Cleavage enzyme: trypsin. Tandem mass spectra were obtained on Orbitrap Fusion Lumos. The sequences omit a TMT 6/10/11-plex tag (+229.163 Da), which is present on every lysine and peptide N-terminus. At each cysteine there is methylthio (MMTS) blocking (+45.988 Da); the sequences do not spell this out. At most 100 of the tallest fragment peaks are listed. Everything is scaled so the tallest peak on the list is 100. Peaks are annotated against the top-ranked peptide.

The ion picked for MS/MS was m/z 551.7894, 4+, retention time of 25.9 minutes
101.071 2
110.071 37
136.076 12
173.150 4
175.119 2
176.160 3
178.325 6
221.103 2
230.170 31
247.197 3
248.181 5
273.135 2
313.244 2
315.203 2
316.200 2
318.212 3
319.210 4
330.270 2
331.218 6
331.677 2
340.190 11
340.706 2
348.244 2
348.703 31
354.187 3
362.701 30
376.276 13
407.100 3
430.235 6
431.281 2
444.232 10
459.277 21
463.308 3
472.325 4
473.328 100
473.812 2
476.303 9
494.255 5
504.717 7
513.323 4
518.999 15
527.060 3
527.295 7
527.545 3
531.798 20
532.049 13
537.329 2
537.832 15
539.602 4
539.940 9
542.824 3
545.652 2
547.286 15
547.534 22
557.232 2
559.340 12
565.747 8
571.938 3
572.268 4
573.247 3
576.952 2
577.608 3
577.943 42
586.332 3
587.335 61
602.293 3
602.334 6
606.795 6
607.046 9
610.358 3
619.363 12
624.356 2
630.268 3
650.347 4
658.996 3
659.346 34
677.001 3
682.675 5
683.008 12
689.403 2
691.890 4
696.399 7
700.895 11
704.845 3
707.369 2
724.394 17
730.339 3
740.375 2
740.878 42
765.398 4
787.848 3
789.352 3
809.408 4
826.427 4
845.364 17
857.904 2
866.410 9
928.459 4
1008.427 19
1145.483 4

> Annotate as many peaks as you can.
| m/z | ion |
|---|---|
| 376.276 | y(1) +K |
| 473.328 | y(2) +P |
| 537.832 | y(5)(2+) +EKD |
| 659.346 | y(6)(2+) +Y[+79.9663] |
| 740.878 | y(7)(2+) +Y |
| 494.255 | y(7)(3+) |
| 809.408 | y(8)(2+) +H |
| 539.940 | y(8)(3+) |
| 331.218 | b(1) +T |
| 459.277 | b(2) +Q |
| 587.335 | b(3) +Q |
| 724.394 | b(4) +H |
| 362.701 | b(4)(2+) |
| 444.232 | b(5)(2+) +Y |
| 565.747 | b(6)(2+) +Y[+79.9663] |
| 630.268 | b(7)(2+) +E |
| 539.602 | b(8)(3+) +K |
| 866.410 | b(9)(2+) +D |
| 577.943 | b(9)(3+) |
| 650.347 | y(6)-H2O(2+) |
| 928.459 | y(10)-H2O(2+) |
| 707.369 | b(4)-NH3 |
| 354.187 | b(4)-NH3(2+) |
| 557.232 | b(6)-NH3(2+) |
| 857.904 | b(9)-NH3(2+) |
| 431.281 | a(2) |
| 559.340 | a(3) |
| 696.399 | a(4) |
| 527.295 | prec-H3PO4(4+) |
| 547.286 | prec-H2O(4+) |
| 547.534 | prec-NH3(4+) |
| 407.100 | int YY[+79.9663] |
| 602.334 | int EKD |
| 730.339 | int Y[+79.9663]EK |
| 845.364 | int Y[+79.9663]EKD |
| 101.071 | Imm-Q |
| 110.071 | Imm-H |
| 136.076 | Imm-Y |
| 230.170 | cleaved tag |
| 527.545 | prec-H3PO4(4+) iso1 |

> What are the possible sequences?
1. TQQHYY[+79.9663]EKDPK (probable, 95%)

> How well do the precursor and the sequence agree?
The calculated m/z comes out at 551.7894, for an error of +0.1 ppm.

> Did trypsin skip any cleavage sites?
Missed cleavages: 1; C-terminal to K8.